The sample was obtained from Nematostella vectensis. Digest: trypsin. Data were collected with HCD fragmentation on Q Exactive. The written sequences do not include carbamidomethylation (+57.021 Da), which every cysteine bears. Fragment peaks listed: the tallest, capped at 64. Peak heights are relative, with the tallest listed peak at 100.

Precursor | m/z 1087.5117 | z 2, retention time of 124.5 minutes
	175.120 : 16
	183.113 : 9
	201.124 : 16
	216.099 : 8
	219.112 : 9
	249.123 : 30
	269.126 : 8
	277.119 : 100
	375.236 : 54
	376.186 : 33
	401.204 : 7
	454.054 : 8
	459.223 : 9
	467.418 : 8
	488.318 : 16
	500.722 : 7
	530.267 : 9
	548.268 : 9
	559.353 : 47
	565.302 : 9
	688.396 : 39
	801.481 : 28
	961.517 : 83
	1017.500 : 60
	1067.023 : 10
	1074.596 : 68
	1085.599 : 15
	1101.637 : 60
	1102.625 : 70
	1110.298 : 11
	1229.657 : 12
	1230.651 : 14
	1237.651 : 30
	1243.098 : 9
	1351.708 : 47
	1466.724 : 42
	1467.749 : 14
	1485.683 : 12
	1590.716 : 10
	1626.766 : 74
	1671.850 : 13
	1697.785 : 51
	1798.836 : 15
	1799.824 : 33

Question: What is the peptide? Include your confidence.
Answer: FEVTACDNYLCLEALSLR
Est. probability: 0.99
Next best: nothing close

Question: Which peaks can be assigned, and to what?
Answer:
y1: 175.120
int VT-H2O: 183.113
int VT: 201.124
a2: 249.123
b2: 277.119
y3: 375.236
b3: 376.186
int EVTA: 401.204
b4-H2O: 459.223
y4: 488.318
b5-H2O: 530.267
b5: 548.268
y5: 559.353
y6: 688.396
y7: 801.481
y8: 961.517
y9: 1074.596
y10: 1237.651
y11: 1351.708
y12: 1466.724
y13: 1626.766
y14: 1697.785
y15: 1798.836
b15: 1799.824